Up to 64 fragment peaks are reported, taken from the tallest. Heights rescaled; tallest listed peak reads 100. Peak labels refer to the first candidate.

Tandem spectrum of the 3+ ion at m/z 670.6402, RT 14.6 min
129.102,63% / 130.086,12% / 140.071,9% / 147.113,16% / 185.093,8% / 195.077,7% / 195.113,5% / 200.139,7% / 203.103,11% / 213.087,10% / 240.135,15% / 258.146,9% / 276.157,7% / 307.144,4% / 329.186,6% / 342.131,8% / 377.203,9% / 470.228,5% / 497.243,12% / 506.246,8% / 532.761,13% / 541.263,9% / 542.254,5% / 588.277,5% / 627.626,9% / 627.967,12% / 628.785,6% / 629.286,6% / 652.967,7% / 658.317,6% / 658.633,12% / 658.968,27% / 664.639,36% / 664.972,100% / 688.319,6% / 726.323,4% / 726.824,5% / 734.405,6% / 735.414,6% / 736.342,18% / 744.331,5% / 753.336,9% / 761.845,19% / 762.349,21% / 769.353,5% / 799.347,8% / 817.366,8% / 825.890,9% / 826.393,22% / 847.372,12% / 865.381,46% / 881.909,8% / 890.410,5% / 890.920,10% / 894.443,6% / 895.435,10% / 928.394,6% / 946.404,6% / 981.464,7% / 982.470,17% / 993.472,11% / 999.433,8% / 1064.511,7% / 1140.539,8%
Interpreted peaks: y1-H2O+ at 129.10; y1-NH3+ at 130.09; y1+ at 147.11; internal KA at 200.14; a2+ at 203.10; b2-H2O+ at 213.09; y2-H2O+ at 258.15; y2+ at 276.16; b3-H2O+ at 342.13; y3+ at 377.20; b4-H2O+ at 470.23; y8++ at 497.24; y4+ at 506.25; y9++ at 532.76; b5-H2O+ at 541.26; b5-NH3+ at 542.25; y10-H2O++ at 588.28; y16+++ at 627.63; b11-H2O++ at 628.79; b11-NH3++ at 629.29; prec-H2O+++ at 664.64; prec-NH3+++ at 664.97; b6+ at 688.32; y12++ at 726.32; y12++ M+1 at 726.82; y6+ at 736.34; b13-NH3++ at 744.33; y13-NH3++ at 753.34; y13++ at 761.85; y13++ M+1 at 762.35; b7-H2O+ at 799.35; b7+ at 817.37; y14++ at 825.89; y7-H2O+ at 847.37; y7+ at 865.38; y15-NH3++ at 881.91; y15++ at 890.41; b8-H2O+ at 928.39; b8+ at 946.40; y8+ at 993.47; b9-H2O+ at 999.43; y9+ at 1064.51
Peptide call: ETEKAEEEAKETEETEK (0.99)
Chemical formula: C81H132N20O39 | Matched intensity: 73% | Bonds covered: 15 of 16 | Source protein: CW-type Zinc Finger protein (TGME49_221200, S8GJC2) | Protein's organism: Toxoplasma gondii | Observed mass: 2008.899 Da | Order not shown by the fragments: T12-E13

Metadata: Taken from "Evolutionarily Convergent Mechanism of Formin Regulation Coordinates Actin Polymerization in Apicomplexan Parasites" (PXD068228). The sample comes from Toxoplasma gondii ME49. Conditions of this sample: strain: ME49; extract: in-gel tryptic digest. Enzymatic digestion was performed using trypsin. Spectra were acquired on Orbitrap Eclipse.